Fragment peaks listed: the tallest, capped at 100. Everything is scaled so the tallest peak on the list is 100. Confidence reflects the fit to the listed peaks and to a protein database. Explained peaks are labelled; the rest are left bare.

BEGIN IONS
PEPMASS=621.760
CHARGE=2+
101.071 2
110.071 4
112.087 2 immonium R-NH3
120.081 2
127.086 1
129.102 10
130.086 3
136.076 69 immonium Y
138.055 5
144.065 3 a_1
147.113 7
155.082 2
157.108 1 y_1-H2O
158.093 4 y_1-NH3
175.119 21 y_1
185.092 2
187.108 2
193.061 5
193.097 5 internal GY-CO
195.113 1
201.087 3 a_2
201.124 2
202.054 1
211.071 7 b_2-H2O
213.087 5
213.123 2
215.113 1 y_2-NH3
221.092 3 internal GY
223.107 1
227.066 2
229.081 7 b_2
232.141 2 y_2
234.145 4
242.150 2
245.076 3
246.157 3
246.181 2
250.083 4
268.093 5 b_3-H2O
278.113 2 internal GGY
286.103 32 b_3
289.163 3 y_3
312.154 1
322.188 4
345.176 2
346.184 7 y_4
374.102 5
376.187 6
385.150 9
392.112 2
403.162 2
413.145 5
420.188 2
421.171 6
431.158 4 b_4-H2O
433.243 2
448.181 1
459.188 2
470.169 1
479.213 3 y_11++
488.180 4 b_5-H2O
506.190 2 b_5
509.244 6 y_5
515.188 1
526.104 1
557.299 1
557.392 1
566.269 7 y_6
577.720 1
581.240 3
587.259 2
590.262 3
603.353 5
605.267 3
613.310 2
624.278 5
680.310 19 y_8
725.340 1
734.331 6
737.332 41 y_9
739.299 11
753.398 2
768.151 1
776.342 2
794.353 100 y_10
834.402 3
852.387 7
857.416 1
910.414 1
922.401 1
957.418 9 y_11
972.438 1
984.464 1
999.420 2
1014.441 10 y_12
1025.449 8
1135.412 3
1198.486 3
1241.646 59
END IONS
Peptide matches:
1. [+42.0106]-EGGYGGGGGYGGGR, moderate, 70%

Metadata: The specimen is from Nicotiana benthamiana. Sample details: material: leaf nuclear fractions and isolated Cajal bodies; extract: fluorescence-activated sorted nuclei and particles, crosslink reversed; method: label-free, Orbitrap Exploris 480, top20 HCD; pooled peak list. Digestion of the proteins employed trypsin. Note that fragments of known charge are reported as if singly charged.